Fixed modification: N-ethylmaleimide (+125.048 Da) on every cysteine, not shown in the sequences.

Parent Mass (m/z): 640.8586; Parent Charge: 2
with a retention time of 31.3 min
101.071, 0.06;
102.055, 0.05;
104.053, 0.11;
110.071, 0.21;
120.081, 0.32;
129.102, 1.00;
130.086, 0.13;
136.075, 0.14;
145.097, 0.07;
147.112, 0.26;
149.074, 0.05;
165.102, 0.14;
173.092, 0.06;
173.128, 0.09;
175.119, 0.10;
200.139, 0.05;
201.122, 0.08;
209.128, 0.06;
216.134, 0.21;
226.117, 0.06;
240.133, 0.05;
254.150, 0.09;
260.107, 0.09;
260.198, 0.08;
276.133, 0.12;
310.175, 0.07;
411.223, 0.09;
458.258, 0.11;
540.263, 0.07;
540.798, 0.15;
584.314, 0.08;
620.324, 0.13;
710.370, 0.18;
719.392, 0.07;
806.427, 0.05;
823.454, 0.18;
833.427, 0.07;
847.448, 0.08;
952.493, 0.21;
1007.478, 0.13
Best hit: LSKELGIETYK (0.99)
Modifications: none
Calculated mass: 1279.7024 Da
Mass error: +0.2 ppm
Share of listed intensity explained: 55%
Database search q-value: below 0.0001
From protein: Amine oxidase [flavin-containing] A (Maoa, P21396)
Protein's organism: Rattus norvegicus
Stretches of unproven order: G6-I7
What each peak is: 102.055 is Imm-E, 129.102 is y1-H2O, 130.086 is y1-NH3, 136.075 is Imm-Y, 147.112 is y1, 173.128 is a2, 201.122 is b2, 310.175 is y2, 411.223 is y3, 458.258 is b4, 540.263 is y4, 540.798 is y9++, 584.314 is y10++, 710.370 is y6, 806.427 is y7-NH3, 823.454 is y7, 952.493 is y8

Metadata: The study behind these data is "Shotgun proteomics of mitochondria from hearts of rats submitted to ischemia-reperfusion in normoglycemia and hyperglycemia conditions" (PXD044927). Sample origin: Rattus norvegicus. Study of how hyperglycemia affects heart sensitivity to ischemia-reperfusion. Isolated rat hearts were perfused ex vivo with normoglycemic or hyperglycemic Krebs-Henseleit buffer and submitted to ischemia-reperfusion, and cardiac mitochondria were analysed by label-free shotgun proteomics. The sample: material: cardiac mitochondria; treatment: ex vivo ischemia-reperfusion; medium: hyperglycemic Krebs-Henseleit buffer. The proteins underwent trypsin digestion. The instrument in this experiment was Q Exactive HF.